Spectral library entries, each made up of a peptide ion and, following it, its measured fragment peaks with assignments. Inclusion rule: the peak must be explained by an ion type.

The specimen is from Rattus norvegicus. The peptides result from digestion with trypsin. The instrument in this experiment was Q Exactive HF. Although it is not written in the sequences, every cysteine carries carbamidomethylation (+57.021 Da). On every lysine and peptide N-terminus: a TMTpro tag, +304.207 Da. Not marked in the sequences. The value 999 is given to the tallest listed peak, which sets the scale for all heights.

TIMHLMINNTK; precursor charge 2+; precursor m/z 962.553
110.0711 31 imm(H)
251.1499 19 internal HL
305.2140 84 tag ion
378.2668 27 a1
382.1902 46 internal IMH
406.2615 224 b1
451.3193 154 y1
491.3507 49 a2
495.2741 23 internal IMHL
501.3352 41 b2-H2O
519.3455 245 b2
552.3671 110 y2
622.3911 47 a3
649.3824 19 y3-NH3
650.3860 357 b3
666.4099 125 y3
759.4506 149 a4
763.4263 39 y4-NH3
780.4529 265 y4
787.4445 509 b4
872.5336 78 a5
893.5366 157 y5
900.5287 363 b5
954.0479 63 precursor-NH3^2
1003.5745 35 a6
1007.5523 35 y6-NH3
1024.5771 227 y6
1031.5687 290 b6
1120.6373 26 y7-NH3
1137.6610 143 y7
1144.6532 160 b7
1258.6969 110 b8
1274.7198 141 y8
1372.7379 66 b9
1388.7345 18 y9-NH3
1405.7605 63 y9
1473.7859 19 b10
1518.8453 21 y10
1924.0972 999 precursor
Confidence: secure

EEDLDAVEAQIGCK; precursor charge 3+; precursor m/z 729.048
143.1179 21 internal AV-CO
171.1126 20 internal AV
183.0763 50 internal EA-H2O
187.0713 11 internal DA
200.1028 60 internal AQ
201.0869 12 internal EA
201.1232 20 internal DL-CO
229.1181 92 internal DL
300.1552 29 internal LDA
305.2144 42 tag ion
311.1350 36 internal EAQ-H2O
329.1446 24 internal EAQ
344.1448 20 internal DLD
434.2567 50 b1
451.3197 192 y1
563.2991 54 b2
611.3502 165 y2
660.3154 25 b3-H2O
668.3718 691 y3
678.3262 308 b3
763.4171 13 a4
773.4004 22 b4-H2O
781.4557 221 y4
791.4100 210 b4
888.4260 32 b5-H2O
892.4877 46 y5-NH3
906.4370 679 b5
909.5132 47 y5
949.4798 27 a6
959.4630 25 b6-H2O
977.4742 999 b6
980.5525 41 y6
1048.5472 32 a7
1058.5336 20 b7-H2O
1076.5430 305 b7
1109.5927 26 y7
1205.5847 119 b8
1276.6239 69 b9
1404.6798 24 b10
1517.7625 11 b11
Confidence: secure

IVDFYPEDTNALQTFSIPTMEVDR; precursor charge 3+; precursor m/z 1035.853
120.0807 48 imm(F)
136.0756 73 imm(Y)
158.0922 17 y1-NH3
175.1188 127 y1
199.1075 26 internal PT
212.1027 30 internal QT-H2O
227.1025 41 internal PE
230.1133 22 internal QT
242.1497 17 internal LQ
287.1349 23 internal TNA
290.1457 20 y2
342.1294 114 internal PED
389.2141 37 y3
390.3034 32 a1
402.1617 26 internal DTNA
418.2982 95 b1
443.1769 46 internal PEDT
459.1908 31 internal PTME
517.3667 63 b2
518.2567 33 y4
557.2197 71 internal PEDTN
628.2573 138 internal PEDTNA
632.3937 205 b3
649.2971 20 y5
673.2852 20 internal PTMEVD
750.3424 20 y6
751.4675 39 a4
779.4622 370 b4
830.3720 45 y7-NH3
847.3969 776 y7
914.5304 137 a5
924.5166 16 b5-H2O
942.5251 999 b5
960.4809 109 y8
1047.5133 262 y9
1168.6208 80 b7
1194.5815 208 y10
1277.6187 19 y11-H2O
1283.6486 82 b8
1295.6298 247 y11
1366.6844 27 b9-H2O
1384.6958 81 b9
1406.6682 87 y12-NH3
1423.6884 159 y12
1498.7375 40 b10
1518.7598 15 y13-H2O
1536.7719 67 y13
1551.7632 55 b11-H2O
1569.7751 497 b11
1607.8107 20 y14
1665.8394 23 b12-NH3
1682.8613 39 b12
Confidence: secure

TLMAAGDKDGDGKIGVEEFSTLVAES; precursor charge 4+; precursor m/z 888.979
120.0807 140 imm(F)
171.1127 32 internal IG
173.0920 57 internal AE-CO
201.0869 93 internal AE
217.0818 121 y2-H2O
259.0924 38 internal EE
288.1190 39 y3-H2O
305.2144 39 tag ion
519.3461 59 b2
650.3870 91 b3
721.4248 128 b4
792.4612 73 b5
964.5101 80 b7
1396.8115 64 b8
1511.8389 224 b9
1683.8855 226 b11
2155.2007 60 b13-H2O
2173.2109 449 b13
2258.3005 59 a14
2286.2947 573 b14
2325.2998 39 b15-H2O
2343.3162 348 b15
2414.3901 94 a16
2425.3755 33 b16-NH3
2442.3838 463 b16
2571.4265 366 b17
2683.4651 52 b18-NH3
2832.4778 42 y22
2917.5620 262 b20-NH3
3018.6099 999 b21-NH3
3131.6929 170 b22-NH3
Confidence: secure

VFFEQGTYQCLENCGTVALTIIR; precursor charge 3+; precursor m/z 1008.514
120.0808 321 imm(F)
136.0758 622 imm(Y)
175.1190 354 y1
288.2034 175 y2
305.2147 280 tag ion
404.2830 506 b1
502.3353 410 y4
551.3519 474 b2
615.4200 224 y5
686.4567 635 y6
698.4202 617 b3
785.5258 271 y7
827.4639 999 b4
943.5936 857 y9
955.5222 294 b5
956.5249 316 b5+i
1012.5415 551 b6
1095.5796 603 b7-H2O
1103.6259 561 y10
1113.5907 751 b7
1217.6685 833 y11
1258.6428 372 b8-H2O
1276.6555 275 b8
1329.6931 269 y12-NH3
1346.7100 904 y12
1404.7144 269 b9
Confidence: secure